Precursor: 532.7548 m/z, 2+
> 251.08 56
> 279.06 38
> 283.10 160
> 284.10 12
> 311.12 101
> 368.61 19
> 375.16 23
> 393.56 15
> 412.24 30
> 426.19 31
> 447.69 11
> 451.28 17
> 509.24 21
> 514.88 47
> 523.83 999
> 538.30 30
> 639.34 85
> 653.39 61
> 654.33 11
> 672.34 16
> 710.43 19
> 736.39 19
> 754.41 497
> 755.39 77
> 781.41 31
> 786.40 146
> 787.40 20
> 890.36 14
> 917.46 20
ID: FYTDSYLR
Match confidence: firm
Modified residues: none
Error: -2.3 ppm
Bonds covered: 5 of 7
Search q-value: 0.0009
Measured neutral mass: 1063.495 Da
Order taken from the database: Y6-R8
Labelled peaks: 451.28 y3+ | 538.30 y4+ | 653.39 y5+ | 754.41 y6+ | 917.46 y7+ | 311.12 b2+ | 412.24 b3+ | 736.39 y6-H2O+ | 509.24 b4-H2O+ | 283.10 a2+ | 523.83 precursor-H2O++ | 654.33 y5+ isotope | 755.39 y6+ isotope

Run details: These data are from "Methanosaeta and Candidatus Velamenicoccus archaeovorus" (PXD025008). Sample details: run type: fraction series; organism: Methanosaeta and Candidatus Velamenicoccus archaeovorus (enrichment culture); material: cells; medium: methanogenic medium with limonene as carbon source; fraction: gel slice 10. The protease used was trypsin. Acquired on LTQ Orbitrap Velos with CID. MS2 resolution: low (0.5 m/z tolerance).